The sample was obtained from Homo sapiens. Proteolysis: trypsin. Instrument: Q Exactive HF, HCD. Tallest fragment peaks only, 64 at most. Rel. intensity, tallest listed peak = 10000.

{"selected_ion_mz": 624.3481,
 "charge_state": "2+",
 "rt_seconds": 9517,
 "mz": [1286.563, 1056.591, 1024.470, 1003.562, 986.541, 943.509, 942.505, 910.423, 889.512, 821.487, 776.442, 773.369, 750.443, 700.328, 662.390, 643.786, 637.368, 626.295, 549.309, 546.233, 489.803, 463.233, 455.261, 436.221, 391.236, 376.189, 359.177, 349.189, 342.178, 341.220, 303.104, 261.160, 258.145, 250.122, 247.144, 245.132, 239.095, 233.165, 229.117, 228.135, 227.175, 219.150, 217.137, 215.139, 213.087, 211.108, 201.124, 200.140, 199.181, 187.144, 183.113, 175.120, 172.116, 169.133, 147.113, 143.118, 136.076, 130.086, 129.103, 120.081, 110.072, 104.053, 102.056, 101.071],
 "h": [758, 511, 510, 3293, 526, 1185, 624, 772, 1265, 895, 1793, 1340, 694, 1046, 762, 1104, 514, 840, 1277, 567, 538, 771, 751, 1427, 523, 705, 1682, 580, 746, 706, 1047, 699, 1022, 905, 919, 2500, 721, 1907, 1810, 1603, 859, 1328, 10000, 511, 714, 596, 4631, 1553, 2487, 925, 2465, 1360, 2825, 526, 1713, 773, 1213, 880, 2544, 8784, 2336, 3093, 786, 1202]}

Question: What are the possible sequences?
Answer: MININILSVCK (firm, 99%)

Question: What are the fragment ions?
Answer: 217.137: a_2; 1003.562: y_9; 104.053: Imm-M; 129.103: y_1-H2O; 245.132: b_2; 776.442: y_7; 147.113: y_1; 359.177: b_3; 436.221: y_4; 549.309: y_5; 889.512: y_8; 250.122: y_2; 130.086: y_1-NH3; 662.390: y_6; 455.261: int(ININ); 342.178: int(NIN); 341.220: int(INI); 349.189: y_3; 986.541: y_9-NH3

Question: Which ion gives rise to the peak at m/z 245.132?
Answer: m/z 245.132, ion b_2, the first 2 residues (MI), charge 1+.